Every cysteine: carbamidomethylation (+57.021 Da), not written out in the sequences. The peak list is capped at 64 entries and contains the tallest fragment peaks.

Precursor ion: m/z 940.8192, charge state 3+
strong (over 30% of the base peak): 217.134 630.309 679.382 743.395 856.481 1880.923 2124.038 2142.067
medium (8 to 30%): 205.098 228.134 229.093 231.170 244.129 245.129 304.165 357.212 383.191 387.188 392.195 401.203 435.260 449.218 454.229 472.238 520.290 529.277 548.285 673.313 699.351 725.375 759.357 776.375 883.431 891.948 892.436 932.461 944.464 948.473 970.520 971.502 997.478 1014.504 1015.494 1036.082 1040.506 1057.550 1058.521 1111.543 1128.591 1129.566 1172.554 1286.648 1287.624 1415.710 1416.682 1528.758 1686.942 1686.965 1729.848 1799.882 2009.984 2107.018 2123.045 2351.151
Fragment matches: y2 +VL at 231.170; y4 +FG at 435.260; y6 +PF at 679.382; b2 +DK at 244.129; b3 +I at 357.212; b4 +D at 472.238; b6 +SA at 630.309; b7 +I at 743.395; b8 +I at 856.481; b9 +N at 970.520; b10 +S at 1057.550; b10++ at 529.277; b11 +A at 1128.591; b13 +GT at 1286.648; b14 +E at 1415.710; b15 +L at 1528.758; b17 +NS at 1729.848; b20++ +AIN at 1014.504; b21 +N at 2142.067; b4-H2O at 454.229; b7-H2O at 725.375; b10-NH3 at 1040.506; b11-NH3 at 1111.543; b14-H2O++ at 699.351; b18-H2O++ at 891.948; b18-NH3++ at 892.436; b19-H2O++ at 948.473; b20-H2O at 2009.984; b21-H2O at 2124.038; internal FG at 205.098; internal PF-CO at 217.134; internal IN at 228.134; internal NN at 229.093; internal PF at 245.129; internal FGV at 304.165; internal IDSA at 387.188; internal PFF at 392.195; internal GTEL at 401.203; internal PFFG at 449.218; internal PFFGV at 548.285
Peptide: DKIDSAIINSAGTELNSAINNPFFGVL
Reliability: near certain
Modified residues: none
Chemical formula: C125H198N32O42
Share of listed intensity explained: 71%
Backbone bonds with an ion: 17 of 26
Precursor neutral mass: 2819.436 Da
Order not shown by the fragments: D1-K2, S5-A6, G12-T13, N16-S17, A18-N20, P22-F23, F24-G25, V26-L27

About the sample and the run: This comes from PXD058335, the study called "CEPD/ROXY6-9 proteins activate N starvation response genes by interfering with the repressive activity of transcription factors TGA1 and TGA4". The sample under study is from Arabidopsis thaliana. Sample conditions: strain: Col-0; material: root; treatment: biotin 150 µM, 1 h; extract: streptavidin pull-down of biotinylated proteins. Peptides were generated by digestion with trypsin. The mass spectrometer was Q Exactive HF. Fragment peaks have been charge-reduced to 1+ wherever their charge could be determined.